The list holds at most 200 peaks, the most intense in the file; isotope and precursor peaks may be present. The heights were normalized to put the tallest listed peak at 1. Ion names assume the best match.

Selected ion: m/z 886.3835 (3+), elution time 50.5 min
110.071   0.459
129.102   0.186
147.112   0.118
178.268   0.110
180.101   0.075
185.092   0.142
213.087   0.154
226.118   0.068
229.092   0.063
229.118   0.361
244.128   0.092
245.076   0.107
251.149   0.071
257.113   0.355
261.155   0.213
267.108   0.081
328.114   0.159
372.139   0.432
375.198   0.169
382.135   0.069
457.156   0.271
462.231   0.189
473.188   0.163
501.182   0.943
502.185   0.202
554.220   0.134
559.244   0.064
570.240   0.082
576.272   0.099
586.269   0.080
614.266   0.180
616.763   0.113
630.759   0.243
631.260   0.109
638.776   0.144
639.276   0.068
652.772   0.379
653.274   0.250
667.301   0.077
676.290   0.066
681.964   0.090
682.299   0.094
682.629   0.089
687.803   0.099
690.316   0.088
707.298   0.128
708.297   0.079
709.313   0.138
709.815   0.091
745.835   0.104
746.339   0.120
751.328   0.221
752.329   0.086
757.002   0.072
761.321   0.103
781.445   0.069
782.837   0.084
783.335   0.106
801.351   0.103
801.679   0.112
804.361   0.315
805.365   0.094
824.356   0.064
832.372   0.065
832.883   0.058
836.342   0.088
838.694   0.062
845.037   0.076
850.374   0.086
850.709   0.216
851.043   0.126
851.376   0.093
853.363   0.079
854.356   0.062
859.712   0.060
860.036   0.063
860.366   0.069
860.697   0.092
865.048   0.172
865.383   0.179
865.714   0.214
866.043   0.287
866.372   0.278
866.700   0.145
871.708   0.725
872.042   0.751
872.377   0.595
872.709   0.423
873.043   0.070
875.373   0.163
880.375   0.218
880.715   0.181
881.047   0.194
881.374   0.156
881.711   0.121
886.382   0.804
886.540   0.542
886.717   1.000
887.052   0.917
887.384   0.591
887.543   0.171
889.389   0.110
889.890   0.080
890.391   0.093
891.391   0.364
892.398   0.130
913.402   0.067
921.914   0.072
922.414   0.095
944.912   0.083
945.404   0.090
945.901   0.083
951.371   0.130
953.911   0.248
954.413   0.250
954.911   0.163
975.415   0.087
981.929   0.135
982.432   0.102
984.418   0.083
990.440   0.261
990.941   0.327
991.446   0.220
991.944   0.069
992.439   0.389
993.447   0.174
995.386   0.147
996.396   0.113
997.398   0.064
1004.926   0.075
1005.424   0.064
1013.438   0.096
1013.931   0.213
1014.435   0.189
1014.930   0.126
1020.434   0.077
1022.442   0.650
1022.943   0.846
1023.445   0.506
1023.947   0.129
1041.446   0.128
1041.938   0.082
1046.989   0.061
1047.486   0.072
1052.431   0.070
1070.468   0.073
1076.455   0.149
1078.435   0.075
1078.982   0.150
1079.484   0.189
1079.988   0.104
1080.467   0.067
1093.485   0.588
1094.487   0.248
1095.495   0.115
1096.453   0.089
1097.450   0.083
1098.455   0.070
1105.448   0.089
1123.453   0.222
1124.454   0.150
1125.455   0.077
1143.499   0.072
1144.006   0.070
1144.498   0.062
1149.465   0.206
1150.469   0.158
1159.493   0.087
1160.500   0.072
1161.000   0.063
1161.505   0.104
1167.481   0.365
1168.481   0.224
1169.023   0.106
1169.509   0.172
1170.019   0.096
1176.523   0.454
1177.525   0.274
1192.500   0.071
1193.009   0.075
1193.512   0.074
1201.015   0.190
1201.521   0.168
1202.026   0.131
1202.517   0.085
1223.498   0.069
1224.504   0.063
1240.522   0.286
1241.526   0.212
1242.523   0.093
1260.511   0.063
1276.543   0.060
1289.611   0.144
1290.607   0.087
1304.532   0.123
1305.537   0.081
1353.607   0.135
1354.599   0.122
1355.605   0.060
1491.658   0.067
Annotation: 886.717 [p^3+ isotope]; 501.182 [b4]; 887.052 [p^3+ 2nd isotope]; 1022.943 [y18^2+ isotope]; 886.382 [p^3+]; 1022.442 [y18^2+]; 887.384 [p^3+ 3rd isotope]; 1093.485 [y10]; 1023.445 [y18^2+ 2nd isotope]; 110.071 [imm(H)]; 1176.523 [y11-CH4SO]; 372.139 [b3]; 992.439 [y9]; 652.772 [b11^2+]; 1167.481 [b10]; 891.391 [y8]; 229.118 [a2]; 257.113 [b2]; 990.941 [y18-CH4SO^2+ isotope]; 804.361 [y7]; 866.043 [p-CH4SO^3+ 3rd isotope]; 1240.522 [y11]; 1177.525 [y11-CH4SO isotope]; 990.440 [y18-CH4SO^2+]; 954.413 [y17^2+ isotope]; 653.274 [b11^2+ isotope]; 953.911 [y17^2+]; 1094.487 [y10 isotope]; 1168.481 [b10 isotope]; 751.328 [b6]; 991.446 [y18-CH4SO^2+ 2nd isotope]; 880.375 [b7]; 865.714 [p-CH4SO^3+ 2nd isotope]; 1013.931 [y18-NH3^2+]; 261.155 [y2]; 1241.526 [y11 isotope]; 1149.465 [b10-H2O]; 502.185 [b4 isotope]; 1201.015 [y21^2+]; 462.231 [y4]; 1014.435 [y18-NH3^2+ isotope]; 1079.484 [y19^2+ isotope]; 129.102 [y1-H2O]; 614.266 [b5]; 865.383 [p-CH4SO^3+ isotope]; 993.447 [y9 isotope]; 865.048 [p-CH4SO^3+]; 375.198 [y3]; 1201.521 [y21^2+ isotope]; 473.188 [a4]; 954.911 [y17^2+ 2nd isotope]; 1150.469 [b10-H2O isotope]; 881.374 [b7 isotope]; 1078.982 [y19^2+]; 1076.455 [y10-NH3]; 995.386 [b8]; 1289.611 [y12-CH4SO]; 709.313 [b12^2+]; 1353.607 [y12]; 1202.026 [y21^2+ 2nd isotope]; 892.398 [y8 isotope]; 1023.947 [y18^2+ 3rd isotope]; 1041.446 [b18^2+]; 1014.930 [y18-NH3^2+ 2nd isotope]; 1304.532 [b11]; 746.339 [y13^2+ isotope]; 147.112 [y1]; 1095.495 [y10 2nd isotope]; 996.396 [b8 isotope]; 889.389 [y16^2+]; 245.076 [int. ED]; 783.335 [b13^2+ isotope]; 1169.023 [y21-CH4SO^2+]; 1079.988 [y19^2+ 2nd isotope]; 745.835 [y13^2+]; 576.272 [y5]; 1013.438 [y18-H2O^2+]; 922.414 [y17-CH4SO^2+ isotope]; 805.365 [y7 isotope]; 1242.523 [y11 2nd isotope]; 890.391 [y16^2+ 2nd isotope]; 244.128 [y2-NH3]; 709.815 [b12^2+ isotope]; 690.316 [y6]; 1290.607 [y12-CH4SO isotope]; 975.415 [y9-NH3]; 752.329 [b6 isotope]; 782.837 [b13^2+]; 944.912 [y17-H2O^2+]; 984.418 [b17^2+]; 267.108 [int. HE]; 1305.537 [b11 isotope]; 889.890 [y16^2+ isotope]; 586.269 [a5]; 1078.435 [b9-H2O]; 1193.009 [y21-NH3^2+ isotope]; 1193.512 [y21-NH3^2+ 2nd isotope]; 1070.468 [y19-NH3^2+]; 921.914 [y17-CH4SO^2+]; 1047.486 [y19-CH4SO^2+ isotope]; 1143.499 [y20^2+]; 251.149 [int. IH]; 1192.500 [y21-NH3^2+]; 1144.006 [y20^2+ isotope]; 1223.498 [y11-NH3]; 382.135 [int. HED]; 991.944 [y18-CH4SO^2+ 3rd isotope]; 824.356 [b14-H2O^2+]; 997.398 [b8 2nd isotope]; 559.244 [y5-NH3]; 1224.504 [y11-NH3 isotope]; 229.092 [int. NN]; 1046.989 [y19-CH4SO^2+]; 1276.543 [a11]
Ranking:
* [Delta:H(2)C(2)]-TEDEIHEDTAHLM[Oxidation]TTSNNNSNNK | 0.70
Observed mass: 2656.129 Da

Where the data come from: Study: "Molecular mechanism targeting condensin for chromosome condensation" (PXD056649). Sample organism: Saccharomyces cerevisiae. Recorded for this sample: material: recombinant Sgo1 (350-590) with Ycg1 (6-932, delta 499-555)-Brn1 (384-529); treatment: BS3 crosslinking; extract: gel band, trypsin digest. Proteolysis: trypsin. Instrument used: Orbitrap Fusion Lumos.